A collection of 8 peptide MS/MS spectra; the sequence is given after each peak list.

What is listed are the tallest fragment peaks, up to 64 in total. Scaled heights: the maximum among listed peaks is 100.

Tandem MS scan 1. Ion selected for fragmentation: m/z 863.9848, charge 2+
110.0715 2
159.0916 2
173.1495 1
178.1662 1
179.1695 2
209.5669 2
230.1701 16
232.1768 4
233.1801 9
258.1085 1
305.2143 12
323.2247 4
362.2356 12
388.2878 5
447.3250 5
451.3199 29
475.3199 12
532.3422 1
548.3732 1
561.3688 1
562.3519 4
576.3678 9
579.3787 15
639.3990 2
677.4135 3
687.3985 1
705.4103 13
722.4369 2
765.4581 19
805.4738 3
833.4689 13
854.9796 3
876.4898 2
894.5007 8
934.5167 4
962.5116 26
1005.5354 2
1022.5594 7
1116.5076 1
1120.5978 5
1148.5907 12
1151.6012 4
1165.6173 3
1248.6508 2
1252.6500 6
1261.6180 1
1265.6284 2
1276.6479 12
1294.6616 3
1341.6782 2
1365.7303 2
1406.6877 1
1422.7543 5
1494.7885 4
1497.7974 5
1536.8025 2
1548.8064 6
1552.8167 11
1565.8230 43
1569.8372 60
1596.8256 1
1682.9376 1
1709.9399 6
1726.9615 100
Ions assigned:
1726.9615,precursor
451.3199,y1
962.5116,b6
765.4581,y3
579.3787,y2
705.4103,b4
833.4689,b5
475.3199,b2
1276.6479,b8
1148.5907,b7
305.2143,intact tag
362.2356,b1
576.3678,b3
894.5007,y4
1022.5594,y5
1252.6500,y7
447.3250,a2
1120.5978,a7
562.3519,y2-NH3
934.5167,a6
1151.6012,y6
854.9796,precursor-H2O++
677.4135,a4
805.4738,a5
159.0916,imm. W
1005.5354,y5-NH3
876.4898,y4-H2O
1248.6508,a8
1365.7303,y8
548.3732,a3
561.3688,y2-H2O
687.3985,b4-H2O
ID: (+304.21)-GLTEQEWQK(+304.21)
Estimated confidence: confident, 99%
Modified residues: a TMTpro tag on the N-terminus and a TMTpro tag on K9
Elemental formula: C65[13C]14H125N15[15N]4O23
Calculated monoisotopic mass: 1725.9547 Da
Intensity explained: 62%
Residues whose order the peaks leave open: none

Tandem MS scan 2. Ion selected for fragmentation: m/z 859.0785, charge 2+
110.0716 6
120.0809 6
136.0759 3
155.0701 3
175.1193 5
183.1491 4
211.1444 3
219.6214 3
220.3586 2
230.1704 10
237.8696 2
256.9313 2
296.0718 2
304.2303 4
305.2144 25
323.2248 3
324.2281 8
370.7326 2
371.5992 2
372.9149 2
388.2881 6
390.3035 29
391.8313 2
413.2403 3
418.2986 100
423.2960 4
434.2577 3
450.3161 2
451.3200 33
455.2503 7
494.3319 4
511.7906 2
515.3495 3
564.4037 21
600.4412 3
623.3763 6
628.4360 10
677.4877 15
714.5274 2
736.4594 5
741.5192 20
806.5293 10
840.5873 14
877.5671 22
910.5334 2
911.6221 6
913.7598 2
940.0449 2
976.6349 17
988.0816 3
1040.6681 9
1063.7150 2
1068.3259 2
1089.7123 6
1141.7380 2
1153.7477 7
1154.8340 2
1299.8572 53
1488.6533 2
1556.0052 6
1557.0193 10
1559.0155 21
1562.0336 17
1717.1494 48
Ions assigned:
418.2986,b1
1299.8572,y9
1717.1494,precursor
451.3200,y1
390.3035,a1
305.2144,intact tag
877.5671,y5
564.4037,y2
741.5192,b4
976.6349,y6
677.4877,y3
840.5873,b5
628.4360,b3
806.5293,y4
1040.6681,b7
324.2281,internal-PLL
1153.7477,b8
911.6221,b6
1089.7123,y7
623.3763,internal-PLLVAE
494.3319,internal-PLLVA
423.2960,internal-PLLV
183.1491,internal-PL-CO
211.1444,internal-PL
600.4412,a3
515.3495,b2
413.2403,internal-LVAE
ID: (+304.21)-LPLLVAELLK(+304.21)
Estimated confidence: confident, 99%
Modified residues: a TMTpro tag on the N-terminus and a TMTpro tag on K10
Elemental formula: C70[13C]14H147N13[15N]4O19
Calculated monoisotopic mass: 1716.1410 Da
Intensity explained: 75%
Residues whose order the peaks leave open: none

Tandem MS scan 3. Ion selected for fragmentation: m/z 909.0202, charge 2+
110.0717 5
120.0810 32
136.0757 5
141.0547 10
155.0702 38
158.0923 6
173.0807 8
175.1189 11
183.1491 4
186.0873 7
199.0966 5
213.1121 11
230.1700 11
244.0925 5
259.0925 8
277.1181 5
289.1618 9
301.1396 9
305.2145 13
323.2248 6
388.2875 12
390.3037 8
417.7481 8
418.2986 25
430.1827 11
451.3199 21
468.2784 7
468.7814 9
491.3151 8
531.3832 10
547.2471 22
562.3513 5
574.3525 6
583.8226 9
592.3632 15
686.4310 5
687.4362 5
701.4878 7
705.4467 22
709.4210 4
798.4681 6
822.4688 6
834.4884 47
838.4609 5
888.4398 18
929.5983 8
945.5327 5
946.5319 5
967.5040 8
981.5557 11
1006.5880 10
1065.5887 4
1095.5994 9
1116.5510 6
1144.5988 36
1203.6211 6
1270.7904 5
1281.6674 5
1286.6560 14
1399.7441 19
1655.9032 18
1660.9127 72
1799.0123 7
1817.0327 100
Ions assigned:
1817.0327,precursor
418.2986,b1
547.2471,y4
1399.7441,y12
888.4398,y7
1286.6560,y11
305.2145,intact tag
175.1189,y1
531.3832,b2
289.1618,y2
929.5983,b6
390.3037,a1
701.4878,b4
158.0923,y1-NH3
1116.5510,y9
1270.7904,b9
ID: (+304.21)-LIGILDILDEENR
Estimated confidence: confident, 99%
Modified residues: a TMTpro tag on the N-terminus
Elemental formula: C74[13C]7H138N18[15N]2O26
Calculated monoisotopic mass: 1816.0267 Da
Intensity explained: 33%
Residues whose order the peaks leave open: G3-I4, L5-D6, I7-D9

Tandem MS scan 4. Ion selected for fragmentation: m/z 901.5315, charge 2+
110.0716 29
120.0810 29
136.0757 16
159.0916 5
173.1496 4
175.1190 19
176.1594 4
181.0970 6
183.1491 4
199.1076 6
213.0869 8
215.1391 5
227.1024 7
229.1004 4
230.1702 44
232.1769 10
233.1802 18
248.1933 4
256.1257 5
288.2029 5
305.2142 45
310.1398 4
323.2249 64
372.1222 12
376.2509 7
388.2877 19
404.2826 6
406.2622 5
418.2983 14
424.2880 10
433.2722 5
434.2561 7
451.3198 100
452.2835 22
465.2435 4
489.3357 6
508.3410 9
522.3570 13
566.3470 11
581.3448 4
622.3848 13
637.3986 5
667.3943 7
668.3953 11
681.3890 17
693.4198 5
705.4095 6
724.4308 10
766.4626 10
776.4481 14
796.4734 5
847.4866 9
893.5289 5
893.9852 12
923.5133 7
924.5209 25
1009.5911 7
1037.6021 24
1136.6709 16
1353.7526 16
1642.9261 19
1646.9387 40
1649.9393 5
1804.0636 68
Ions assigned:
451.3198,y1
305.2142,intact tag
120.0810,imm. F
452.2835,b1
681.3890,b4
566.3470,y2
766.4626,y4
424.2880,a1
667.3943,y3
923.5133,b6
ID: (+304.21)-FGATLEIVTDK(+304.21)
Estimated confidence: confident, 99%
Modified residues: a TMTpro tag on the N-terminus and a TMTpro tag on K11
Elemental formula: C70[13C]14H138N14[15N]4O24
Calculated monoisotopic mass: 1801.0482 Da
Intensity explained: 27%
Residues whose order the peaks leave open: G2-T4, L5-E6

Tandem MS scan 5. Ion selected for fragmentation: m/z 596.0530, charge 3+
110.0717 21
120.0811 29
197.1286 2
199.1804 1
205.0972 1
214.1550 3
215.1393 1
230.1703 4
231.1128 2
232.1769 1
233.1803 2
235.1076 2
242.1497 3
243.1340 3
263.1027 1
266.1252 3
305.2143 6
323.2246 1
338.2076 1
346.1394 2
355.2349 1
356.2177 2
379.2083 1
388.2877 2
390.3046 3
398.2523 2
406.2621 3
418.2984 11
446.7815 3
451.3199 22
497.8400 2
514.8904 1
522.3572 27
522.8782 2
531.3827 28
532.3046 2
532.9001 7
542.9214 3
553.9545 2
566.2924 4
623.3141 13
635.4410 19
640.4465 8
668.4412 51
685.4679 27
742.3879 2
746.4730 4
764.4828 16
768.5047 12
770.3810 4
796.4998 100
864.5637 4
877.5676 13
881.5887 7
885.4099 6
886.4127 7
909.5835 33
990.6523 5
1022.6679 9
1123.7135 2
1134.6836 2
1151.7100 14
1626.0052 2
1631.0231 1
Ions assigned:
796.4998,b4
668.4412,b3
909.5835,b5
531.3827,b2
522.3572,y2
451.3199,y1
110.0717,imm. H
635.4410,y3
764.4828,y4
1151.7100,b7
877.5676,y5
768.5047,a4
418.2984,b1
1022.6679,b6
640.4465,a3
881.5887,a5
305.2143,intact tag
990.6523,y6
746.4730,y4-H2O
214.1550,internal-QL-CO
243.1340,internal-LE
266.1252,internal-HQ
446.7815,b5-NH3++
390.3046,a1
242.1497,internal-QL
1134.6836,b7-NH3
1123.7135,a7
356.2177,internal-LLE
355.2349,internal-QLL
379.2083,internal-LHQ
215.1393,internal-LE-CO
338.2076,internal-LLE-H2O
ID: (+304.21)-ILHQLLELAK(+304.21)
Estimated confidence: confident, 99%
Modified residues: a TMTpro tag on the N-terminus and a TMTpro tag on K10
Elemental formula: C71[13C]14H146N16[15N]4O20
Calculated monoisotopic mass: 1785.1373 Da
Intensity explained: 75%
Residues whose order the peaks leave open: none

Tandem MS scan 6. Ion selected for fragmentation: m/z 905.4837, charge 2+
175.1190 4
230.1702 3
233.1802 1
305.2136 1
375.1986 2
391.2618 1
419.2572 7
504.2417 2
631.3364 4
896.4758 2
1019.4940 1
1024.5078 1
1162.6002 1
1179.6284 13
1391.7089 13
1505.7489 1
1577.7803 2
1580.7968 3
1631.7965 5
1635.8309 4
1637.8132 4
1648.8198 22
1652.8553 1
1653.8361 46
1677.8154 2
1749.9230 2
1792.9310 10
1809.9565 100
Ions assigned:
1809.9565,precursor
1179.6284,y7
1391.7089,y9
419.2572,b1
175.1190,y1
631.3364,b3
896.4758,precursor-H2O++
375.1986,y3
504.2417,y4
391.2618,a1
1162.6002,y7-NH3
305.2136,intact tag
ID: (+304.21)-NPDNK(+304.21)EEAER
Estimated confidence: confident, 99%
Modified residues: a TMTpro tag on the N-terminus and a TMTpro tag on K5
Elemental formula: C63[13C]14H126N18[15N]4O27
Calculated monoisotopic mass: 1808.9514 Da
Intensity explained: 59%
Residues whose order the peaks leave open: P2-D3, N4-E6, A8-E9

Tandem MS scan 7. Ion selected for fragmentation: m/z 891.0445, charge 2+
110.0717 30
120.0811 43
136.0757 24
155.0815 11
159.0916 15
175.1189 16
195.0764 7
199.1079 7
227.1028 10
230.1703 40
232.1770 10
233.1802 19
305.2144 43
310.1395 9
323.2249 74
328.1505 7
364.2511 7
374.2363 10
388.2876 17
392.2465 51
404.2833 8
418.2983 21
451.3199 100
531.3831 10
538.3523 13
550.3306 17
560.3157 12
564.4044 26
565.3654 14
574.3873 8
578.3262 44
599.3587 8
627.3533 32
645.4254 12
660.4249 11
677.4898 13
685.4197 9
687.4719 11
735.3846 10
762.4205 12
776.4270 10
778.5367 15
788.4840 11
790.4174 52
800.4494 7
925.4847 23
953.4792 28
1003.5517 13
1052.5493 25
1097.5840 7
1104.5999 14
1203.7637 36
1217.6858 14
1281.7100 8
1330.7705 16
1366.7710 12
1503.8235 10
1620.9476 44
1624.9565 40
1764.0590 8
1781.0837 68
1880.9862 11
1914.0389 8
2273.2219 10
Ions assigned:
451.3199,y1
1781.0837,precursor
392.2465,b1
578.3262,b2
305.2144,intact tag
1203.7637,y8
564.4044,y2
550.3306,a2
1330.7705,b9
159.0916,imm. W
778.5367,y4
1104.5999,b7
1217.6858,b8
677.4898,y3
1003.5517,b6
560.3157,b2-H2O
776.4270,b4
364.2511,a1
ID: (+304.21)-SWPTLNTLIK(+304.21)
Estimated confidence: confident, 99%
Modified residues: a TMTpro tag on the N-terminus and a TMTpro tag on K10
Elemental formula: C71[13C]14H139N15[15N]4O21
Calculated monoisotopic mass: 1780.0744 Da
Intensity explained: 38%
Residues whose order the peaks leave open: P3-T4, L5-N6

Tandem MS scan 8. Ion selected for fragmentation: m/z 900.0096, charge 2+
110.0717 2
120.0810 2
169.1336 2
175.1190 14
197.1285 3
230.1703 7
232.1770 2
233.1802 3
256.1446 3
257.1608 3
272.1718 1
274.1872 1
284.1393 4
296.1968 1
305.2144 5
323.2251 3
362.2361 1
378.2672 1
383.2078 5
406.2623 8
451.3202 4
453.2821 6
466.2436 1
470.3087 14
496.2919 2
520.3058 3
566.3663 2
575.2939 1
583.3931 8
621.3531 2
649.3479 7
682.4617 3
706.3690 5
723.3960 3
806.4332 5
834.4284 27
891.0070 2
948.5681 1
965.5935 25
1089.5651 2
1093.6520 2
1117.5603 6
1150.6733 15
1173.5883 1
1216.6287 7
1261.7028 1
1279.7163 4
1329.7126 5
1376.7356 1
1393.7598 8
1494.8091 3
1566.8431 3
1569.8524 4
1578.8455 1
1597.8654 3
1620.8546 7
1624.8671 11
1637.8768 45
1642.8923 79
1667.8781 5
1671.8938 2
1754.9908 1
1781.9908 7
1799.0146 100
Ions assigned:
1799.0146,precursor
834.4284,b5
965.5935,y8
1150.6733,y10
470.3087,y4
175.1190,y1
1393.7598,y12
583.3931,y5
406.2623,b1
1216.6287,b8
649.3479,b3
453.2821,y4-NH3
1117.5603,b7
806.4332,a5
305.2144,intact tag
706.3690,b4
1329.7126,b9
383.2078,internal-PWV
1279.7163,y11
520.3058,b2
257.1608,y2-NH3
682.4617,y6
621.3531,a3
891.0070,precursor-H2O++
1093.6520,y9
1089.5651,a7
566.3663,y5-NH3
496.2919,internal-PWVL
296.1968,internal-PVV
948.5681,y8-NH3
378.2672,a1
1376.7356,y12-NH3
274.1872,y2
1261.7028,y11-H2O
ID: (+304.21)-TNEGQPWVLPVVR
Estimated confidence: confident, 99%
Modified residues: a TMTpro tag on the N-terminus
Elemental formula: C76[13C]7H132N20[15N]2O22
Calculated monoisotopic mass: 1798.0062 Da
Intensity explained: 58%
Residues whose order the peaks leave open: P6-W7, P10-V11

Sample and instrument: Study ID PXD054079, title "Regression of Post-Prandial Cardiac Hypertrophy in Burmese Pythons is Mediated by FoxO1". This one is from Python bivittatus. Proteins were proteolysed with trypsin. Which instrument? Q Exactive HF-X. The peak lists were processed by MaxQuant, which moves fragments of known charge to their 1+ m/z.